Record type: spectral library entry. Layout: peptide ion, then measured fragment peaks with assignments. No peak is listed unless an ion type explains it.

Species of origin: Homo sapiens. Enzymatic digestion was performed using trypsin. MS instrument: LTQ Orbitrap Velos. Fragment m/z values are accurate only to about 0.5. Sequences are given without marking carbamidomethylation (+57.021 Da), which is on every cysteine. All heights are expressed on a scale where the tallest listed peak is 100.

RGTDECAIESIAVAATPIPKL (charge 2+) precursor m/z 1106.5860
> 1855.68 100 b18,
> 1646.45 27 b16 isotope,
> 1645.47 43 b16,
> 1627.47 15 b16-H2O,
> 1473.41 29 b14,
> 1403.62 17 b13 isotope,
> 1402.46 66 b13,
> 1303.30 27 b12,
> 1232.49 31 b11,
> 1180.30 14 y12,
> 1032.39 13 b9,
> 903.23 19 b8,
> 810.39 17 y8,
> 430.33 32 b4,
> 357.13 25 y3
Assignment confidence: highly likely

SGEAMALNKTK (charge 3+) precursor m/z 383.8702
> 660.23 13 b7,
> 547.30 32 b6,
> 490.29 100 y4,
> 451.65 21 b9 2+,
> 403.22 37 y7 2+,
> 345.15 90 b4,
> 330.68 76 b7 2+,
> 321.60 60 b7-H2O 2+,
> 302.26 11 y5 2+,
> 248.14 16 y2
Assignment confidence: almost certain